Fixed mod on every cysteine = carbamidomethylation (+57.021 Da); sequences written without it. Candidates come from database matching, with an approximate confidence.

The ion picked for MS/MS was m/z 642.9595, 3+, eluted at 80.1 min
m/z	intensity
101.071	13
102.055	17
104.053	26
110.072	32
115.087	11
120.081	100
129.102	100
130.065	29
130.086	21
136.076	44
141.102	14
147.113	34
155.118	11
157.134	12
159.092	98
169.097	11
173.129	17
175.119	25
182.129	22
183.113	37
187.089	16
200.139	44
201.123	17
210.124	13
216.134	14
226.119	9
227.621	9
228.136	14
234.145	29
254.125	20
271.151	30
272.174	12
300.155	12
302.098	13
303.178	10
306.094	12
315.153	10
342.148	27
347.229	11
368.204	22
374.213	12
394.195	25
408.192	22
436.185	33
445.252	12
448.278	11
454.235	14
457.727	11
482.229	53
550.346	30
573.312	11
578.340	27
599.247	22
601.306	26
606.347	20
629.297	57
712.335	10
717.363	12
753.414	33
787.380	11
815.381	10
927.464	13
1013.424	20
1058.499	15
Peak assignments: imm E 102.055, imm M 104.053, imm H 110.072, imm F 120.081, y1-H2O 129.102, y1-NH3 130.086, imm Y 136.076, y1 147.113, imm W 159.092, int(GDE) 302.098, b5²⁺ 315.153, b6²⁺ 408.192, y3 436.185, a4 454.235, b7²⁺ 457.727, b4 482.229, y4 599.247, a5 601.306, b5 629.297, y5 712.335, a6 787.380, b6 815.381, y8 1013.424
Ranked matches:
1. MRGHFWVGDELYCEK (99%)
Chemical formula: C86H123N23O24S2; Calculated monoisotopic mass: 1925.8553 Da; Precursor mass error: +0.7 ppm; Intensity explained: 51%; Protein: PDZ and LIM domain protein 2 (PDLIM2, Q96JY6); Protein's organism: Homo sapiens; Residues whose order the peaks leave open: M1-H4, G8-E10, C13-E14

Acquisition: Biological source: Homo sapiens. Sample conditions: material: peripheral blood mononuclear cells; treatment: inflammatory stimulation; extract: nuclear proteins; method: Q Exactive LC-MS/MS. Cleavage enzyme: trypsin. Fragmentation: HCD.